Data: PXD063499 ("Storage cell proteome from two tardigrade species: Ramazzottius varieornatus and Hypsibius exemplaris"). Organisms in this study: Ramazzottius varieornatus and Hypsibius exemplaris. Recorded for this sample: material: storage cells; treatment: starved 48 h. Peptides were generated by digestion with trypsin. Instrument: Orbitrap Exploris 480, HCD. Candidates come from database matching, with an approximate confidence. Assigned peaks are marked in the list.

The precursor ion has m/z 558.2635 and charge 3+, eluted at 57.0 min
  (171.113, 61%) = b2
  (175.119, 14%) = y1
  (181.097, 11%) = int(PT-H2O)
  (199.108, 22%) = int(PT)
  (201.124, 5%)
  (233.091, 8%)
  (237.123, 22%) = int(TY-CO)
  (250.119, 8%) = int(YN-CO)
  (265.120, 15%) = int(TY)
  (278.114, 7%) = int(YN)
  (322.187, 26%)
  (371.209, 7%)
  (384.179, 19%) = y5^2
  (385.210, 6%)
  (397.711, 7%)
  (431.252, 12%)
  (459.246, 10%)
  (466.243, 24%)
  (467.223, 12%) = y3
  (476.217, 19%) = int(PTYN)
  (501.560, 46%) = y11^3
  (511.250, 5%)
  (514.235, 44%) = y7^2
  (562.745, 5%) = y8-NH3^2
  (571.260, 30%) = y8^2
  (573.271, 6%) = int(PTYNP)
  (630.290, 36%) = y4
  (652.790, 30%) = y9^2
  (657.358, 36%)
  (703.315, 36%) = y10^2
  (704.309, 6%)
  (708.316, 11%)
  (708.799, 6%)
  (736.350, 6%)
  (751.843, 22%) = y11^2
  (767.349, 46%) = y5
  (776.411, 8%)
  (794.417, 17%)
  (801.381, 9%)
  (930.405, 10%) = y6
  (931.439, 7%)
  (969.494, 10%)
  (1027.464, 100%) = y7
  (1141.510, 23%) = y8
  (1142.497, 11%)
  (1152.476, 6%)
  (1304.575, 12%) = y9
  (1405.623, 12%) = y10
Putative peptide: VAPTYNPYHYYER (prob. 99%)
Mass error: +0.3 ppm | Matched intensity: 73% | Bond coverage: 10 of 12 | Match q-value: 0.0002 | Source protein: Alpha-1,4 glucan phosphorylase (RvY_15658-1, A0A1D1VVP7) | Position in protein: 723-735